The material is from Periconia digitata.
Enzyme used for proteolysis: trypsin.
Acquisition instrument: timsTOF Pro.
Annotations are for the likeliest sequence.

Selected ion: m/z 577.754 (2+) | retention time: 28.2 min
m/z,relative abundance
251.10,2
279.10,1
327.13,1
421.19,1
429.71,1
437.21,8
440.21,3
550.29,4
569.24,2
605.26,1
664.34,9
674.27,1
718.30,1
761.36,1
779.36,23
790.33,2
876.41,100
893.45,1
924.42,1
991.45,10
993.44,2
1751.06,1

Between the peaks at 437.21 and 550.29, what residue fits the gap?
The interval measures 113.08 and matches leucine or isoleucine (L/I), residue mass 113.08.

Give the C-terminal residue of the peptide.
Arginine (R)

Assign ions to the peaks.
{"b(2)": 279.10, "internal PDN": 327.13, "y(3)": 437.21, "internal PDNL": 440.21, "y(4)": 550.29, "precursor-NH3 2+": 569.24, "y(5)": 664.34, "b(6)": 718.30, "y(6)-H2O": 761.36, "y(6)": 779.36, "y(7)": 876.41, "y(8)": 991.45}

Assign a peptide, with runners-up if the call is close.
YDPDNLFDR (confident, 99%)

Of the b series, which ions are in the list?
b2 and b6.

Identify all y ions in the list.
y3, y4, y5, y6, y7 and y8.

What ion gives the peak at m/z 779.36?
The annotation at m/z 779.36 is y(6), which stands for the last 6 residues (DNLFDR), charge 1+.